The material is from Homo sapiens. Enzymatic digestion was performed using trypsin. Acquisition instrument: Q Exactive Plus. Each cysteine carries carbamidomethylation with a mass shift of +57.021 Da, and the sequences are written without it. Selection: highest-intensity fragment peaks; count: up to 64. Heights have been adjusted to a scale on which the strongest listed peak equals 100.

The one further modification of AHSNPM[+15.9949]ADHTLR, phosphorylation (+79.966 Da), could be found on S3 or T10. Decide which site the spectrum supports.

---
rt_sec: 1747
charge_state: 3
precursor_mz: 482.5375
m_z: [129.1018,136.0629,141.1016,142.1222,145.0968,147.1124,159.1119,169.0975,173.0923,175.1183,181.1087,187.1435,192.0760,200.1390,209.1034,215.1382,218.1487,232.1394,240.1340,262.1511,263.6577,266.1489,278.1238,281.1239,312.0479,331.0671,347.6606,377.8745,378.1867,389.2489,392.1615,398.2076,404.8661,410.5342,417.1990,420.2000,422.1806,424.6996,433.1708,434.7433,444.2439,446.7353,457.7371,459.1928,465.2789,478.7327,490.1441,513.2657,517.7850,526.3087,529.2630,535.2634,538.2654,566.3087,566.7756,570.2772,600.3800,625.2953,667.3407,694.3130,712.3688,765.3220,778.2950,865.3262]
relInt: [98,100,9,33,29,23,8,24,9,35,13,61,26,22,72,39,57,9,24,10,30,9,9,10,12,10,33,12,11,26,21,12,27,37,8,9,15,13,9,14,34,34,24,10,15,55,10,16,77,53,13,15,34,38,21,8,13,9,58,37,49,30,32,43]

It sits on S3: AHS[+79.9663]NPM[+15.9949]ADHTLR. The ions y(8)^2 at 478.7327, y(4) at 526.3087 and y(6) at 712.3688 fit S3 and not T10.

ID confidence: 0.99
Annotation: y(1) = 175.1183, a(2) = 181.1087, b(2) = 209.1034, y(4)^2 = 263.6577, b(3)-98 = 278.1238, y(3) = 389.2489, y(8)-64^2 = 446.7353, y(8)^2 = 478.7327, b(4) = 490.1441, y(4) = 526.3087, y(6) = 712.3688